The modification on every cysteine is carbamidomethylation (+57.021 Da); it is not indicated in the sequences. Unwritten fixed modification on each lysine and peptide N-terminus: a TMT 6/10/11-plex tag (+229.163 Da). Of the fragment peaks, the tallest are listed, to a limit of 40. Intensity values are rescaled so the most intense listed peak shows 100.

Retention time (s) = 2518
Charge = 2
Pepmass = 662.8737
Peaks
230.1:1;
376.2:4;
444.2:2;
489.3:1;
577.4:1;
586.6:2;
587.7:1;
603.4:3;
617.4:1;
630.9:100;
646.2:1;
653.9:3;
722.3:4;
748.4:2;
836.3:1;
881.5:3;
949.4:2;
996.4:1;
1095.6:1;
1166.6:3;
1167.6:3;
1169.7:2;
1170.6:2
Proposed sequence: AM(ox)EMQIK (prob. 90%)
Precursor mass error: +2.4 ppm
Share of listed intensity explained: 8%
Bonds covered: 3 of 6
Species: Homo sapiens
Peak annotations: y1 at 376.2, y2 at 489.3, y3 at 617.4, prec-H2O(2+) at 653.9, b6 at 949.4

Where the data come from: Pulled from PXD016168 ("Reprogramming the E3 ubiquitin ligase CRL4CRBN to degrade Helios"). This one is from Homo sapiens. The sample: run type: fraction series; strain: Jurkat; material: cells; health: T-cell acute lymphoblastic leukemia cell line; time: 4 hours; tmt channels: vehicle (DMSO) x3, ALV1 1 µM, ALV2 1 µM; fraction: 5. The protease used was trypsin. Recorded with CID fragmentation (instrument: Orbitrap Fusion Lumos). Fragment m/z values are accurate only to about 0.5.